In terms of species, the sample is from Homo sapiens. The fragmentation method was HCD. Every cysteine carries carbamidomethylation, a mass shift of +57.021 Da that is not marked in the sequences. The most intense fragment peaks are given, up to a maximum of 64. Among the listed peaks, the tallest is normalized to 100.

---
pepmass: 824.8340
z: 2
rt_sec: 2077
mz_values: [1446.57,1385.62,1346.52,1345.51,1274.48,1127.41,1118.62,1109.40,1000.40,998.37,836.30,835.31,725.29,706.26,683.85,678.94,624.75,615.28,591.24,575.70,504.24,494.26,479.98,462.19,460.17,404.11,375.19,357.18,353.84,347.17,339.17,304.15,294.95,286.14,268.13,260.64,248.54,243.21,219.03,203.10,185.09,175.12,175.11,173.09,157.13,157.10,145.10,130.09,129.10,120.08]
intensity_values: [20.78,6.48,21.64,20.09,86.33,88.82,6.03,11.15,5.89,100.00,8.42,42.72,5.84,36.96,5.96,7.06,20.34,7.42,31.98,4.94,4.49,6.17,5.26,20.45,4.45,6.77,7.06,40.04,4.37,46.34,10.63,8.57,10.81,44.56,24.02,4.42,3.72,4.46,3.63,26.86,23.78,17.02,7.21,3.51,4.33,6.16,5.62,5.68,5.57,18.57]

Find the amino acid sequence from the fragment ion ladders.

A neutral mass of 1647.653 Da follows from the precursor at m/z 824.8340 with charge 2+.

Series: y; read from: C-terminus; start: water plus a proton (19.018):
y1 175.12: +156.10 = R
y3 347.17: +172.05 = a gap that may be D + G (this step gives no order)
y4 462.19: +115.02 = D
y5 591.24: +129.05 = E
y6 706.26: +115.02 = D
y7 835.31: +129.05 = E
y8 998.37: +163.06 = Y
y9 1127.41: +129.04 = E
y10 1274.48: +147.07 = F
y11 1345.51: +71.03 = A
y12 1446.57: +101.06 = T
MH+ exceeds the last y ion by 202.09, corresponding to a gap that may be A + M, or T + T (this step gives no order)

b series from the N-terminal end, starting value H+ (1.007):
b2 203.10: +202.09 = a gap that may be A + M, or T + T (this step gives no order)
b3 304.15: +101.05 = T
b4 375.19: +71.04 = A

Reading, N- to C-terminus: [202.09]TAFEYEDED[172.05]R (unresolved stretches are given as masses).

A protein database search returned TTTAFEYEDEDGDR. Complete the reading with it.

TT accounts for the 202.09 gap (calc. 202.095).
GD accounts for the 172.05 gap (calc. 172.048).
Whole peptide: calculated 1647.654 Da, measured 1647.653.

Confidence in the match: firm, 99%
Fragment assignments: 120.08: immonium F, 145.10: internal TA-CO, 173.09: internal TA, 175.11: a2, 175.12: y1, 185.09: b2-H2O, 203.10: b2, 286.14: b3-H2O, 304.15: b3, 347.17: y3, 357.18: b4-H2O, 375.19: b4, 462.19: y4, 504.24: b5-H2O, 591.24: y5, 706.26: y6, 835.31: y7, 998.37: y8, 1109.40: y9-H2O, 1127.41: y9, 1274.48: y10, 1345.51: y11, 1346.52: y11 isotope, 1446.57: y12